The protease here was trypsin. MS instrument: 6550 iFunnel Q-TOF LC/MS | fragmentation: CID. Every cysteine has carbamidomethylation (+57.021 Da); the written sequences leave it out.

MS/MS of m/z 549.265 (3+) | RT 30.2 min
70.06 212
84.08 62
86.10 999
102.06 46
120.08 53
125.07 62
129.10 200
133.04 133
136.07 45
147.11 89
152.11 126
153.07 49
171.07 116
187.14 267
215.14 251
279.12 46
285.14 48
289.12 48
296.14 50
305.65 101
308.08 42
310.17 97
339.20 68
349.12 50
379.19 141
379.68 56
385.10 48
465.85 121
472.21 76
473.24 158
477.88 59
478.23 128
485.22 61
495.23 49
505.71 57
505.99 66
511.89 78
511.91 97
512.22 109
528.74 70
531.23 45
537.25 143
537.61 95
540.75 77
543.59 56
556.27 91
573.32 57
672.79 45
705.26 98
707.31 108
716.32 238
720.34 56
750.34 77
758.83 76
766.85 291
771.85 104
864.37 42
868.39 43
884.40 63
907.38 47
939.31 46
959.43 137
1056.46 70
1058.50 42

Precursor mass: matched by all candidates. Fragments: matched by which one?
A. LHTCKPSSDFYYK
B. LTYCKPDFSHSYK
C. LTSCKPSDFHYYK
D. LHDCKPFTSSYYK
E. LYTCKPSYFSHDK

The answer is C, LTSCKPSDFHYYK.

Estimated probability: 99%
Ion assignments: y1 (147.11); y2 (310.17); y3 (473.24); y4²⁺ (305.65); y5²⁺ (379.19); y7 (959.43); y8 (1056.46); y8²⁺ (528.74); y10²⁺ (672.79); y11²⁺ (716.32); y11³⁺ (477.88); y12²⁺ (766.85); b2 (215.14); b12²⁺ (750.34); y1-H2O (129.10); y11-H2O²⁺ (707.31); a2 (187.14); parent-NH3³⁺ (543.59); int TSC (349.12); imm. P (70.06); imm. K-NH3 (84.08); imm. L/I (86.10); imm. F (120.08); imm. C(cam) (133.04); imm. Y (136.07)